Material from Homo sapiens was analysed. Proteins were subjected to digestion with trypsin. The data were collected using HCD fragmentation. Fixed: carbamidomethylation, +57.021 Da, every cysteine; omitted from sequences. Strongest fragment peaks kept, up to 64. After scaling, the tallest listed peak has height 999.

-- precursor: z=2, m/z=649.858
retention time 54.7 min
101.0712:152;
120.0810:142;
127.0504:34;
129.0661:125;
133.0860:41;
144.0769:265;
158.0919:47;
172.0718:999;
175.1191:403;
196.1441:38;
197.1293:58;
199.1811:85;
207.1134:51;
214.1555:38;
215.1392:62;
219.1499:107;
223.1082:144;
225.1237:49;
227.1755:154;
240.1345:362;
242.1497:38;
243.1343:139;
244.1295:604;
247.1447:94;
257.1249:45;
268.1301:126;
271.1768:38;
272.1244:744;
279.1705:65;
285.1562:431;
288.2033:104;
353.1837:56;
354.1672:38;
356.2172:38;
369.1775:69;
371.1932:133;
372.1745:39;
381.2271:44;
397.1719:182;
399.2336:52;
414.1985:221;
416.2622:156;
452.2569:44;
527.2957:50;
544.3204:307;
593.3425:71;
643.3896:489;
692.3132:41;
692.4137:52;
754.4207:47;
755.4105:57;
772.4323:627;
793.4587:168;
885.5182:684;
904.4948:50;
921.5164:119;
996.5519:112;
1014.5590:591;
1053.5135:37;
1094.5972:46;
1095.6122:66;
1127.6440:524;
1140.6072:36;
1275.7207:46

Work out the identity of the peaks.
175.1191,y1
288.2033,y2
416.2622,y3
544.3204,y4
643.3896,y5
772.4323,y6
885.5182,y7
1014.5590,y8
1127.6440,y9
172.0718,b1
285.1562,b2
414.1985,b3
158.0919,y1-NH3
271.1768,y2-NH3
399.2336,y3-NH3
527.2957,y4-NH3
754.4207,y6-H2O
755.4105,y6-NH3
996.5519,y8-H2O
268.1301,b2-NH3
397.1719,b3-NH3
144.0769,a1
214.1555,QL-CO internal
215.1392,LE-CO internal
225.1237,LE-H2O internal
242.1497,QL internal
243.1343,LE internal
257.1249,QQ internal
354.1672,ELE-H2O internal
356.2172,LEL internal
372.1745,ELE internal
101.0712,immonium Q

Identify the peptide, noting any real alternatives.
[Carbamyl]-QLELEVQQLR
Probability: 0.99
Probable co-eluting peptide: GSSFQTVSALFR (2+), giving y5 593.3425, y6 692.4137, y7 793.4587, y8 921.5164